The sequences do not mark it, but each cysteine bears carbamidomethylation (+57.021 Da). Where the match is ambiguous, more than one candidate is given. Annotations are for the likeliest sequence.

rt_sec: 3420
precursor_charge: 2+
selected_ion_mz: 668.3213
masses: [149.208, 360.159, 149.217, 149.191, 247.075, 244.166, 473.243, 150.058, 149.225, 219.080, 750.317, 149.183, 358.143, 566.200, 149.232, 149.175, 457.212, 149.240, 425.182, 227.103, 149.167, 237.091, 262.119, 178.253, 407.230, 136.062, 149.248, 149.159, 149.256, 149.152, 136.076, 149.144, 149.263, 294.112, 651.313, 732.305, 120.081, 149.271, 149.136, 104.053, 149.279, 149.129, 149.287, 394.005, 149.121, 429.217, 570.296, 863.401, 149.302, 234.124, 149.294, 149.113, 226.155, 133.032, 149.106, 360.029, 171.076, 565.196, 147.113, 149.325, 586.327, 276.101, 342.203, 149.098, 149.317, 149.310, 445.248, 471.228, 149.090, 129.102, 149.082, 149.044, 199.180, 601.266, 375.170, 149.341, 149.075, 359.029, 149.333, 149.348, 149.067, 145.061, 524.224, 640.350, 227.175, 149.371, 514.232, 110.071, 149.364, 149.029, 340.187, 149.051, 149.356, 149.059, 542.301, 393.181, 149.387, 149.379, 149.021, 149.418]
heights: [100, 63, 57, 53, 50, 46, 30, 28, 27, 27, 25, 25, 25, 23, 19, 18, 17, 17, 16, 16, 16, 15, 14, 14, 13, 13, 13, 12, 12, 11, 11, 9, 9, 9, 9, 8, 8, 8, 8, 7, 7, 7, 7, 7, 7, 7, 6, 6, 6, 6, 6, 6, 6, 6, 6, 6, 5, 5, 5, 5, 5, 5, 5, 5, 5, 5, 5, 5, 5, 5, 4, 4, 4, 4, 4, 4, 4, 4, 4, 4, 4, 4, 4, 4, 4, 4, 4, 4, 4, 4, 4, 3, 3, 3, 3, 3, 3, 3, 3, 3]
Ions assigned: 150.058 [y1], 237.091 [y2], 294.112 [y3], 393.181 [y4], 524.224 [y5], 750.317 [y7], 863.401 [y8], 247.075 [b2], 360.159 [b3], 473.243 [b4], 586.327 [b5], 276.101 [y3-H2O], 375.170 [y4-H2O], 732.305 [y7-H2O], 219.080 [a2], 445.248 [a4], 340.187 [internal-LPE], 358.143 [internal-PEM], 457.212 [internal-PEMV], 471.228 [internal-LPEM], 514.232 [internal-PEMVG], 601.266 [internal-PEMVGS], 104.053 [immonium M]
First choice: DMIILPEMVGSM 99%
Modifications: none
Molecular formula: C57H98N12O18S3
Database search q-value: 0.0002
Source protein: Small ribosomal subunit protein uS19 (RPS15, P62841)
Observed mass: 1334.628 Da
Residues whose order the peaks leave open: D1-M2, P6-E7

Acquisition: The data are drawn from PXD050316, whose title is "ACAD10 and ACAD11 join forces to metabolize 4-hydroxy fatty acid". The analysed material came from Homo sapiens. Experimental condition: material: cell lysate affinity pull-down; extract: anti-HA pull-down. Enzyme used for proteolysis: trypsin. Data were collected with HCD fragmentation on Orbitrap Fusion Lumos.